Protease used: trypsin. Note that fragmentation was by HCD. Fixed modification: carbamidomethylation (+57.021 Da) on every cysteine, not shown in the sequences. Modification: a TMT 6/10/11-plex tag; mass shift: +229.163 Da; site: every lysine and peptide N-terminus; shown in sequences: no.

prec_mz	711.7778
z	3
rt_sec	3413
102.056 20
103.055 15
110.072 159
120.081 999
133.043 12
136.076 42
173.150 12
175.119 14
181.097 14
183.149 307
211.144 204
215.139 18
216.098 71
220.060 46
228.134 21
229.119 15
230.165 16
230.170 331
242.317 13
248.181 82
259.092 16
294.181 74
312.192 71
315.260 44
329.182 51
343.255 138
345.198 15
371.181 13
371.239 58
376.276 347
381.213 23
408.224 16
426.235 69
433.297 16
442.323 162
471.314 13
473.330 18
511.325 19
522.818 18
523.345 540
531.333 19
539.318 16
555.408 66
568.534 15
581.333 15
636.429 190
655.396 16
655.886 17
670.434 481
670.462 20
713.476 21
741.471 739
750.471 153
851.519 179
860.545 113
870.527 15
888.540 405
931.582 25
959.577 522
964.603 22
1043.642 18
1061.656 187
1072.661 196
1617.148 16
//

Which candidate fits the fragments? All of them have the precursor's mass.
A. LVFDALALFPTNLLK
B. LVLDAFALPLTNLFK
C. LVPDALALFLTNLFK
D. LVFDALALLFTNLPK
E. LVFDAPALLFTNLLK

LVLDAFALPLTNLFK, candidate B.

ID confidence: 99%
Assignments: F immonium (120.08) | int. LP-CO (183.15) | int. LP (211.14) | int. LT (215.14) | int. TN (216.10) | int. NL (228.13) | int. LD (229.12) | cleaved tag (230.17) | int. PLT-H2O (294.18) | int. PLT (312.19) | a1 (315.26) | int. LTN (329.18) | b1 (343.26) | y1 (376.28) | int. PLTN (426.24) | b2 (442.32) | y7-NH3++ (522.82) | y2 (523.35) | y7++ (531.33) | int. PLTNL (539.32) | b3 (555.41) | y3 (636.43) | b4 (670.43) | a5 (713.48) | b5 (741.47) | y4 (750.47) | y5 (851.52) | a6 (860.55) | b6-H2O (870.53) | b6 (888.54) | a7 (931.58) | b7 (959.58) | y6 (964.60) | y7-H2O (1043.64) | y7 (1061.66) | b8 (1072.66)